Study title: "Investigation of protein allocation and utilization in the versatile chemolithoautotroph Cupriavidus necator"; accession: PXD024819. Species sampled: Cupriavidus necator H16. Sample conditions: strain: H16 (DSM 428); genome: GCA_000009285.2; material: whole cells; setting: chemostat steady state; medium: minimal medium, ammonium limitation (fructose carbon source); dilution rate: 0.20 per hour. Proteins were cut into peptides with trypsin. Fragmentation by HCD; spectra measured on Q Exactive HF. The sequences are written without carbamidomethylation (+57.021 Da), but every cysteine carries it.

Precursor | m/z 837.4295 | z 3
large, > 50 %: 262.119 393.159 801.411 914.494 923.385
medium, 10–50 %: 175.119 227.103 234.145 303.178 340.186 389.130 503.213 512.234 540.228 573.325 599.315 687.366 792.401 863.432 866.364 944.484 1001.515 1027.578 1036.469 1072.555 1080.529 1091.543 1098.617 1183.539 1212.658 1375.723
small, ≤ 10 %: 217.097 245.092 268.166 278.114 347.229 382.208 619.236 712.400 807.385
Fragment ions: 234.145 y2, 347.229 y3, 573.325 y5, 687.366 y6, 801.411 y7, 914.494 y8, 1027.578 y9, 1098.617 y10, 1212.658 y11, 1375.723 y12, 262.119 b2, 393.159 b3, 540.228 b4, 807.385 b7, 245.092 b2-NH3, 512.234 a4, 227.103 int PE, 268.166 int PAV, 278.114 int YN, 340.186 int PEI, 382.208 int PAVN
Interpretation: FNMFPAVNTLYNALINNPEISK - possible, 50% / FNMFPAVNTLYNALLNNPEISK - possible, 50%
The sequence fits with Ile and with Leu.
Precursor neutral mass: 2509.267 Da